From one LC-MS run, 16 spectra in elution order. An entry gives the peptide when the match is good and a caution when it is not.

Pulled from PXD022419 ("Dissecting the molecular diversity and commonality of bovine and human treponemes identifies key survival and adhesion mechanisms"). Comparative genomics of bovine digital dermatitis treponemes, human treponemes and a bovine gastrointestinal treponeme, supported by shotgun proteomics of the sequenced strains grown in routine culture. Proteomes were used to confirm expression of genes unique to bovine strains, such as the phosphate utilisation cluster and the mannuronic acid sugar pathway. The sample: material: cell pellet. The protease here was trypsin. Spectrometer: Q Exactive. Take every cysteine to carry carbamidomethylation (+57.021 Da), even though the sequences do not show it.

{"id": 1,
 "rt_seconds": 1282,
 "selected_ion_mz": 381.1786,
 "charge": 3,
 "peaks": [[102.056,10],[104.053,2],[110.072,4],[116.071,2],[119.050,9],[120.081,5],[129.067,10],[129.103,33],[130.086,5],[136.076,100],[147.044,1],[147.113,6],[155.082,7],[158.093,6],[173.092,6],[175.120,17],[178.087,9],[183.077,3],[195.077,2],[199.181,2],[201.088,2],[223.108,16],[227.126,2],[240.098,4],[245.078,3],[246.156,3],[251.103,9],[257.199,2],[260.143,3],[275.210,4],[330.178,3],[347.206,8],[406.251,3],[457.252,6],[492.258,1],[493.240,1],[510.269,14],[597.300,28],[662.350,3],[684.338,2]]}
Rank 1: no peptide assigned

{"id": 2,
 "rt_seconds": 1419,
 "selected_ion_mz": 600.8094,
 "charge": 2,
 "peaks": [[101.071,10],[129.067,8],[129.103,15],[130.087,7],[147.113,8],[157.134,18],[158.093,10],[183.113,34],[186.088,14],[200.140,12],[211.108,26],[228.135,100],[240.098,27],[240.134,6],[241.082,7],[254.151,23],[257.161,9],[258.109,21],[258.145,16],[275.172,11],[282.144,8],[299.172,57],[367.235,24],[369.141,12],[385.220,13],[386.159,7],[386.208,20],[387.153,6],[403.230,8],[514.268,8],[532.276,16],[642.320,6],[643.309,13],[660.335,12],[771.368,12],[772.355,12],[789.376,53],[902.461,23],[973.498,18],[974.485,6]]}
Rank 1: NAIKMFYGEK (75%)
Annotation: 147.113 = y1, 643.309 = y5, 186.088 = b2, 299.172 = b3, 129.103 = y1-H2O, 130.087 = y1-NH3, 258.145 = y2-H2O, 282.144 = b3-NH3, 158.093 = a2
Probably co-isolated: LNAIEQEQQK, charge 2, m/z 600.82; its peaks: 228.135 = b2, 275.172 = y2, 403.230 = y3, 532.276 = y4, 660.335 = y5, 789.376 = y6, 902.461 = y7, 973.498 = y8

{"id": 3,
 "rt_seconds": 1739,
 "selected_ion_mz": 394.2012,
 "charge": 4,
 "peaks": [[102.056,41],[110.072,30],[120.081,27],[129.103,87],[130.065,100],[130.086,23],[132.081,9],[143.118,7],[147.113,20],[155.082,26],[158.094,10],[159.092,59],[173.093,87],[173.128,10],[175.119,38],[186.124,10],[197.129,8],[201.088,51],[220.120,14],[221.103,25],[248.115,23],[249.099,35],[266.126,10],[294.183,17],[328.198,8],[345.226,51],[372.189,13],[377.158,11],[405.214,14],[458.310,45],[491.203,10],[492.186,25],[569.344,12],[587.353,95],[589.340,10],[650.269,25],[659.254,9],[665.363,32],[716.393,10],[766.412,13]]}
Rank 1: not identified

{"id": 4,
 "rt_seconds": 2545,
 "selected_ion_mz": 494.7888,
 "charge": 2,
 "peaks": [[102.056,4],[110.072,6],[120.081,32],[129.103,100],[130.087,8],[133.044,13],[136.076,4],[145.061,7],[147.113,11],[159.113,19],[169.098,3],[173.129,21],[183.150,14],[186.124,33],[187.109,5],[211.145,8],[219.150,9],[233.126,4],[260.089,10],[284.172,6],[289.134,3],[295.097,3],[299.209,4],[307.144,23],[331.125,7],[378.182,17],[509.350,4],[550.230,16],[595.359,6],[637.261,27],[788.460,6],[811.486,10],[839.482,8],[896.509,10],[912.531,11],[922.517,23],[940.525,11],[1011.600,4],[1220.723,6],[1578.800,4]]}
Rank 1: none found
Part of the spectrum fits: LGKPLIDRPFTVSGDACK, charge 4, m/z 494.27; its peaks: 147.113 = y1, 299.209 = b3, 307.144 = y2, 378.182 = y3, 550.230 = y5, 637.261 = y6, 1578.800 = y14

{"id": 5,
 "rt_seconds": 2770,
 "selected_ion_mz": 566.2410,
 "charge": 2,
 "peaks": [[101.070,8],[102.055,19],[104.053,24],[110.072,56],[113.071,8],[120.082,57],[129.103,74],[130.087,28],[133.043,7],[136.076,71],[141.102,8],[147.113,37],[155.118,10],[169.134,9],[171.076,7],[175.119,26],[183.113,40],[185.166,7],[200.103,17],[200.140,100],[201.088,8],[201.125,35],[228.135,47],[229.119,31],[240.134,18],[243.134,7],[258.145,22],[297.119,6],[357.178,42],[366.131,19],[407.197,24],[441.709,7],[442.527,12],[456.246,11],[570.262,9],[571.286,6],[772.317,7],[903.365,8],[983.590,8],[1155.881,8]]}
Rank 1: IDMSDYMEK (90%)
Annotation: 147.113 = y1, 407.197 = y3, 570.262 = y4, 772.317 = y6, 903.365 = y7, 229.119 = b2, 129.103 = y1-H2O, 130.087 = y1-NH3, 258.145 = y2-H2O, 201.125 = a2, 366.131 = internal SDY, 102.055 = immonium E, 104.053 = immonium M, 136.076 = immonium Y

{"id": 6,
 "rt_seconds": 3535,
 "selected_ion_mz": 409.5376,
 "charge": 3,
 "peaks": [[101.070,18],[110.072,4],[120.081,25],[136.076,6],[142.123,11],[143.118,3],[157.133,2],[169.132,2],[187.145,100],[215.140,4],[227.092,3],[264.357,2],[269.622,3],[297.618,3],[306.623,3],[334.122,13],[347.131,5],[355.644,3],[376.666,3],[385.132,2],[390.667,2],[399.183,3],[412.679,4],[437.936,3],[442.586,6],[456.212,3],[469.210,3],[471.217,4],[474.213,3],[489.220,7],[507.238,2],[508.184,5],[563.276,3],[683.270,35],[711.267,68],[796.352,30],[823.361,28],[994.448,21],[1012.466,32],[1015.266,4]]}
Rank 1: unidentified

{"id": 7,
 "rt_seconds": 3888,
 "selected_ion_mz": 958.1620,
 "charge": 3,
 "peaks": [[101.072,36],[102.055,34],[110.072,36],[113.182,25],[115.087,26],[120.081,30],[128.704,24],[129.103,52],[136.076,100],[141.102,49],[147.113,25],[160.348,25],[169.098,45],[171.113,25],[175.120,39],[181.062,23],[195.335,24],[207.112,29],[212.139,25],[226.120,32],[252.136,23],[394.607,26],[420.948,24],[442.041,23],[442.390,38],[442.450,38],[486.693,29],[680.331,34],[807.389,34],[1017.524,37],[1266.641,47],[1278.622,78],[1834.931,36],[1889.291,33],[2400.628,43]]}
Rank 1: unassigned

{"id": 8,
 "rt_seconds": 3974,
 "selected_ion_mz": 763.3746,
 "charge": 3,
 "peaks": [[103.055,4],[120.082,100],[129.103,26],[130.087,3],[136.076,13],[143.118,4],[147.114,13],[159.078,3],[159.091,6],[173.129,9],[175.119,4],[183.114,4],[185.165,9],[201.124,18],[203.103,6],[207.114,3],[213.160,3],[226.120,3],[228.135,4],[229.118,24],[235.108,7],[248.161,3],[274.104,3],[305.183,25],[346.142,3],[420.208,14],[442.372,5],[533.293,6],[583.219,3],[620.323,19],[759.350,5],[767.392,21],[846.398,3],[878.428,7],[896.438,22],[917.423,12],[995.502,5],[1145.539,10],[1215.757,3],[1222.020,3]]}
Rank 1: no peptide assigned
Part of the spectrum fits: LNASDKETGLDFVEFSLDGTK, charge 3, m/z 762.71; its peaks: 147.114 = y1, 228.135 = b2, 248.161 = y2, 305.183 = y3, 420.208 = y4, 533.293 = y5, 620.323 = y6, 767.392 = y7, 896.438 = y8, 995.502 = y9

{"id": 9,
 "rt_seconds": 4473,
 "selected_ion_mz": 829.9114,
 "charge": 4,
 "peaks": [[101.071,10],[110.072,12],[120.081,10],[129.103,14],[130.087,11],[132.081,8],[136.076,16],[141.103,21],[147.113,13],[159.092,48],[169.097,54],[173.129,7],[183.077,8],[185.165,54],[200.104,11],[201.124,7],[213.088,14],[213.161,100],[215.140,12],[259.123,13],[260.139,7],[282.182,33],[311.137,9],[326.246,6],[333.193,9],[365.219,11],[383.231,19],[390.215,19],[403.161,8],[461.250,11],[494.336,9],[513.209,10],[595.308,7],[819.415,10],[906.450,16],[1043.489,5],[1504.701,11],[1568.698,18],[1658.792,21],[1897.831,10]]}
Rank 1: VLIPAITPDWNSLEAQAGYSM(+15.99)HSGGMLAGWK (90%)
Annotation: 147.113 = y1, 333.193 = y2, 390.215 = y3, 461.250 = y4, 819.415 = y8, 906.450 = y9, 1568.698 = y15, 213.161 = b2, 326.246 = b3, 494.336 = b5, 129.103 = y1-H2O, 130.087 = y1-NH3, 1504.701 = y15-CH4SO, 185.165 = a2, 141.103 = internal PA-CO, 169.097 = internal PA, 173.129 = internal SL-CO, 200.104 = internal AQ, 201.124 = internal SL, 213.088 = internal PD, 215.140 = internal IT, 282.182 = internal IPA, 383.231 = internal PAIT, 513.209 = internal PDWN, 595.308 = internal PAITPD, 101.071 = immonium Q, 110.072 = immonium H, 136.076 = immonium Y, 159.092 = immonium W

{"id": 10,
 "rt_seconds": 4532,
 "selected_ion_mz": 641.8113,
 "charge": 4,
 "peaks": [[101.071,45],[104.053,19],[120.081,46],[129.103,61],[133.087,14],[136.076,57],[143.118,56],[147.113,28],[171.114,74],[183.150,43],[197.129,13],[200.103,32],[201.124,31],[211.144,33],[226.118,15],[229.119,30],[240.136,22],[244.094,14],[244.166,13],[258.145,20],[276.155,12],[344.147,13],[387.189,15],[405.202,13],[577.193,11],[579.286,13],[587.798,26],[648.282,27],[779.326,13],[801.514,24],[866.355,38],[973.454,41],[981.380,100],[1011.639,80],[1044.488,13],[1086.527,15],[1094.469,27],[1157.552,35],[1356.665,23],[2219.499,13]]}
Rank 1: no peptide assigned
Part of the spectrum fits: DKEKEIDDLAQAIIDSMNEEEK, charge 4, m/z 641.56; its peaks: 147.113 = y1, 276.155 = y2, 648.282 = y5, 779.326 = y6, 866.355 = y7, 973.454 = b8, 981.380 = y8, 1086.527 = b9, 1094.469 = y9, 1356.665 = b12

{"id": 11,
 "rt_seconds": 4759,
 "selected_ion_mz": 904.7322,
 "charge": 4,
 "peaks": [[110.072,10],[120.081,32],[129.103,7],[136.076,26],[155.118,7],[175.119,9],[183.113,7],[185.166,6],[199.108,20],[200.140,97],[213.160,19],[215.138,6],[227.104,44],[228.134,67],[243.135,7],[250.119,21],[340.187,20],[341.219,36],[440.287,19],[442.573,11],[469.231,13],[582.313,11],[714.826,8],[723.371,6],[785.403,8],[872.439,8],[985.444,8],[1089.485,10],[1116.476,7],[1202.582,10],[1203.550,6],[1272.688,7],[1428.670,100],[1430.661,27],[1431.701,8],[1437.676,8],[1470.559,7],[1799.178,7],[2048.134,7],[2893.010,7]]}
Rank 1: no reliable match

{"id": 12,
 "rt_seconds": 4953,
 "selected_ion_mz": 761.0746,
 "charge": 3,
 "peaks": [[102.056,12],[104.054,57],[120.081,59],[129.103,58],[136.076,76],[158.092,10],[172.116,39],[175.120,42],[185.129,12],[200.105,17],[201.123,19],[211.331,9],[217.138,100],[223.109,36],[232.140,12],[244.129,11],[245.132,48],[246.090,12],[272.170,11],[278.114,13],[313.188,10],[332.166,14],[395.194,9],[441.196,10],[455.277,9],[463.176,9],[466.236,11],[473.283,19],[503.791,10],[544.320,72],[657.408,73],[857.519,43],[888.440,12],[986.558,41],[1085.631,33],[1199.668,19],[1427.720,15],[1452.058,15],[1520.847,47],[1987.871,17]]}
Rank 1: unknown
Part of the spectrum fits: MLSYETLDKNVESIIAQLGR, charge 3, m/z 760.74; its peaks: 175.120 = y1, 232.140 = y2, 245.132 = b2, 332.166 = b3, 473.283 = y4, 544.320 = y5, 657.408 = y6, 857.519 = y8, 986.558 = y9, 1085.631 = y10, 1199.668 = y11

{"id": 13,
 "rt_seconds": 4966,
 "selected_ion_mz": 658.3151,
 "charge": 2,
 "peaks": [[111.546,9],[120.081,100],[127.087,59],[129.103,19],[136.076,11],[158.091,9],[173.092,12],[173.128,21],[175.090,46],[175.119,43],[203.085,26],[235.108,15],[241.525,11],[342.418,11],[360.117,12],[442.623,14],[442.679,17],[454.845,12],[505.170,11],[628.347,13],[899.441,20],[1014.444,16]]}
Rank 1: no peptide assigned

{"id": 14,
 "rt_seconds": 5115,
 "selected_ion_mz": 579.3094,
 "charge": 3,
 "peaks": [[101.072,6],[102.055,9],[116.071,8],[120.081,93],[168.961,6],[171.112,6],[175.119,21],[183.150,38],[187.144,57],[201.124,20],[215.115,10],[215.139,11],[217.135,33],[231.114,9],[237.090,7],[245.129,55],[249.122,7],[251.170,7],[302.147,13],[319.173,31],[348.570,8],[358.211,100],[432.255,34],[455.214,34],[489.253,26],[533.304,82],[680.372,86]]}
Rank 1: PFLMPIEDIFTISGR (90%)
Annotation: 175.119 = y1, 319.173 = y3, 432.255 = y4, 533.304 = y5, 680.372 = y6, 245.129 = b2, 358.211 = b3, 489.253 = b4, 215.115 = y2-NH3, 302.147 = y3-NH3, 217.135 = a2, 187.144 = internal TI-CO, 201.124 = internal IS, 215.139 = internal TI, 231.114 = internal FT-H2O, 249.122 = internal FT, 455.214 = internal PIED, 102.055 = immonium E, 120.081 = immonium F

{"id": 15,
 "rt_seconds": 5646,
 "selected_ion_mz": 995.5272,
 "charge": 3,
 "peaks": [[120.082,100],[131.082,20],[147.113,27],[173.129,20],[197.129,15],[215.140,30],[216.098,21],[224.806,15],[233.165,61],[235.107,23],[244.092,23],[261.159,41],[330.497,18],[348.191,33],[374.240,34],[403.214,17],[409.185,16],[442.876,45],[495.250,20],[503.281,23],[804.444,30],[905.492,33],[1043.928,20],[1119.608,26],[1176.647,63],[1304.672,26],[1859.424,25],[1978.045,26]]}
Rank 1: LFSFLEGGEVELTVSAGAGTITSTLENLK isolated at M+1 (90%)
Annotation: 147.113 = y1, 374.240 = y3, 503.281 = y4, 804.444 = y7, 905.492 = y8, 1176.647 = y11, 261.159 = b2, 348.191 = b3, 233.165 = a2, 197.129 = internal LT-H2O, 215.140 = internal LT, 216.098 = internal SAG, 235.107 = internal FS, 244.092 = internal EN, 120.082 = immonium F

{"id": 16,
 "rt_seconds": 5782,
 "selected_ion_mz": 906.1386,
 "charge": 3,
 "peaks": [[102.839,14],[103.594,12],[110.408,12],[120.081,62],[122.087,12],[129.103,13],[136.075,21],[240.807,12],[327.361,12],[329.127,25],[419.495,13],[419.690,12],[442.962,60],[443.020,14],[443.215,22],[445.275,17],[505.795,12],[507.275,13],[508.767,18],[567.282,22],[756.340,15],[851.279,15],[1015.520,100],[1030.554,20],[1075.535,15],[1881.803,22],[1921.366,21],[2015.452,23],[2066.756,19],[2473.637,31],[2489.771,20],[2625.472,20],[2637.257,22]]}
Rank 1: LSLDEFWALDVDIIAPCALENAIK (60%)
Annotation: 445.275 = y4, 1015.520 = y9, 1075.535 = b9, 129.103 = y1-H2O, 122.087 = y2-NH3^2+, 329.127 = internal APC, 443.215 = internal LDVD, 120.081 = immonium F